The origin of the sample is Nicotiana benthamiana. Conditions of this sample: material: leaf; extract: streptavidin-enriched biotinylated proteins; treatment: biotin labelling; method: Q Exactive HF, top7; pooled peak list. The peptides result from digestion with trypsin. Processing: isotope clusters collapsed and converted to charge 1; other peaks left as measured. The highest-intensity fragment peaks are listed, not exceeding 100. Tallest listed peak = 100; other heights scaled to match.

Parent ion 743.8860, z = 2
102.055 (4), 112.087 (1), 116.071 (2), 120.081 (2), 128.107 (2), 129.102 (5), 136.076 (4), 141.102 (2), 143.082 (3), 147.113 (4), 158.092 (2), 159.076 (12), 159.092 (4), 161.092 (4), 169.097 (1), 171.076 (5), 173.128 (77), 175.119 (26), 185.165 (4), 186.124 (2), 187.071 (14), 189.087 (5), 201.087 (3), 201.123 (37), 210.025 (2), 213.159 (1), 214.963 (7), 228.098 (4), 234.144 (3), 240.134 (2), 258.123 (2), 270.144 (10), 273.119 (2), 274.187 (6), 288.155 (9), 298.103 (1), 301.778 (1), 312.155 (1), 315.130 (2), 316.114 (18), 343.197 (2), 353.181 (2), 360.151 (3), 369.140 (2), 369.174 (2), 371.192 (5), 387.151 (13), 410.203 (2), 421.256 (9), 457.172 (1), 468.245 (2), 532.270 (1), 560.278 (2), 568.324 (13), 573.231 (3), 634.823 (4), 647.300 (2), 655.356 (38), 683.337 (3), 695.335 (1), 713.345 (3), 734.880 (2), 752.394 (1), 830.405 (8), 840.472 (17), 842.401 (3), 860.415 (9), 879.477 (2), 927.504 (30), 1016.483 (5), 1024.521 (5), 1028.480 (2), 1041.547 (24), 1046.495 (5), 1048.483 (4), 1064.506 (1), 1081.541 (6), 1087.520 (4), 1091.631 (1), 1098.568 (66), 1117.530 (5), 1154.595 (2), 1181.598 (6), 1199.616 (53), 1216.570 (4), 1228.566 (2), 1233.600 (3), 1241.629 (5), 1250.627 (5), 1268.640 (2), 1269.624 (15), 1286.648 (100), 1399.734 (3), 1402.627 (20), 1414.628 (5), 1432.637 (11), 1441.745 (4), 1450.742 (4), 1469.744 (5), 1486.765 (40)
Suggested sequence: SLSTGNSK[Carbamidomethyl]SFFVR
Confidence in the match: probable
Elemental formula: C65H103N19O21
Calculated mass: 1485.7576 Da
Error: -0.1 ppm
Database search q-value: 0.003
Precursor neutral mass: 1485.757 Da
Peak identities: {"y1": 175.12, "y2": 274.19, "y3": 421.26, "y4": 568.32, "y5": 655.36, "y6": 840.47, "y7": 927.50, "y8": 1041.55, "y9": 1098.57, "y10": 1199.62, "y11": 1286.65, "y12": 1399.73, "b2": 201.12, "b3": 288.16, "b7": 647.30, "y1-NH3": 158.09, "y8-NH3": 1024.52, "y9-NH3": 1081.54, "y10-H2O": 1181.60, "y11-H2O": 1268.64, "y11-NH3": 1269.62, "y11-H2O 2+": 634.82, "b3-H2O": 270.14, "b4-H2O": 371.19, "a2": 173.13, "p-H2O 2+": 734.88, "p": 1486.77, "internal-TG": 159.08, "internal-ST-CO": 161.09, "internal-ST-H2O": 171.08, "internal-ST": 189.09, "internal-TGN": 273.12, "internal-STGN": 360.15, "R-NH3 immonium": 112.09, "F immonium": 120.08}